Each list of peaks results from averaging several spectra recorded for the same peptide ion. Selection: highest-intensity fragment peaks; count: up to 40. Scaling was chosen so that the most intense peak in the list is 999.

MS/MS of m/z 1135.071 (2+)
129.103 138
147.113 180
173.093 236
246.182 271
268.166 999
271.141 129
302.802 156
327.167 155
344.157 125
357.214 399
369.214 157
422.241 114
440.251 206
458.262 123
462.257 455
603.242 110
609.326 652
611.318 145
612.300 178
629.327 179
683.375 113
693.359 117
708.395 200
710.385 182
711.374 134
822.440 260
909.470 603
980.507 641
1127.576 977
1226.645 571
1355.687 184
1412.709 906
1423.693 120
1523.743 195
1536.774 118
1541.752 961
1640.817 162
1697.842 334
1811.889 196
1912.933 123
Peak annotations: 147.11 (y1 +K); 246.18 (y2 +V); 462.26 (y4 +SE); 609.33 (y5 +F); 708.40 (y6 +V); 822.44 (y7 +N); 909.47 (y8 +S); 980.51 (y9 +A); 1127.58 (y10 +F); 1226.65 (y11 +V); 1355.69 (y12 +E); 1412.71 (y13 +G); 1541.75 (y14 +E); 1640.82 (y15 +V); 1697.84 (y16 +G); 1811.89 (y17 +N); 1912.93 (y18 +T); 173.09 (b2 +AT); 357.21 (b4 +LA); 458.26 (b5 +T); 629.33 (b7 +NG); 129.10 (y1-H2O); 1523.74 (y14-H2O); 268.17 (b3-H2O); 440.25 (b5-H2O); 611.32 (b7-H2O); 612.30 (b7-NH3); 710.39 (b8-H2O); 711.37 (b8-NH3); 271.14 (internal NGV); 344.16 (internal ATNG)
Peptide call: ATLATNGVEGEVFASNVFSEVK
Est. probability: 0.99
Theoretical neutral mass: 2268.1274 Da
Share of listed intensity explained: 90%
Order not fixed by the main ion series: A1-T2, L3-A4, S19-E20

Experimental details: Biological source: Escherichia coli. Peptides were fragmented with HCD.